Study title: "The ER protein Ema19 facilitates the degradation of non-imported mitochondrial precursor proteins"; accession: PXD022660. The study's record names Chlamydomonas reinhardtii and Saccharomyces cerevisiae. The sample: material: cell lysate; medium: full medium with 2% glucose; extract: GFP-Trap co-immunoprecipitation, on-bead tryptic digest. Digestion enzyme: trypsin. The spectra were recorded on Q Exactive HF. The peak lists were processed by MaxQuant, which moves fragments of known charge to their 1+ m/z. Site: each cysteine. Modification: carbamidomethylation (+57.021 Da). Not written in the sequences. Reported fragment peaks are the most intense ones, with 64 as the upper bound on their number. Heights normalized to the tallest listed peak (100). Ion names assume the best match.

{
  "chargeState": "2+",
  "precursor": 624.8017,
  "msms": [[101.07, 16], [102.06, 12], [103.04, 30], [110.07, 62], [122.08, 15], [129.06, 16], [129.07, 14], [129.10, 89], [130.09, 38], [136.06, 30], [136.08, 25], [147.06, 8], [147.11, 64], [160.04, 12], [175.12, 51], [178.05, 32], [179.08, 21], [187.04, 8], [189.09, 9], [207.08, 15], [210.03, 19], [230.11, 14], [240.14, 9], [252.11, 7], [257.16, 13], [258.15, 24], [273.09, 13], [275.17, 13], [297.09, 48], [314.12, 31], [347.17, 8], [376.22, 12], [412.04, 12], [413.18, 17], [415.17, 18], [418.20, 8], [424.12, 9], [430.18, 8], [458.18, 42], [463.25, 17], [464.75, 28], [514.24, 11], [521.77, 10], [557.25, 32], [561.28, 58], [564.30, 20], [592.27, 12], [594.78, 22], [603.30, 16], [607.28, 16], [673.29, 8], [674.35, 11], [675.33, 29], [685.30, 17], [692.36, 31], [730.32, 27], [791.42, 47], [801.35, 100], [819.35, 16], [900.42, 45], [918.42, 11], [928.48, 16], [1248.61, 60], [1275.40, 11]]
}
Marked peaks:
y1+ +K	147.11
y2+ +Q	275.17
y3+ +T	376.22
y4+ +S	463.25
y5+ +T	564.30
y6+ +Q	692.36
y7+ +V	791.42
y8+ +H	928.48
y8++	464.75
y9++ +N	521.77
b1+ +[Carbamyl]-Y	207.08
b3+ +NH	458.18
b4+ +V	557.25
b5+ +Q	685.30
y1-H2O+	129.10
y1-NH3+	130.09
y2-H2O+	257.16
y2-NH3+	258.15
y6-H2O+	674.35
y6-NH3+	675.33
a1+	179.08
a3+	430.18
immonium Q	101.07
immonium H	110.07
immonium Y	136.08
Likeliest peptide: [Carbamyl]-YNHVQTSTQK, 90%
Elemental formula: C52H81N17O19
Precursor mass error: -0.5 ppm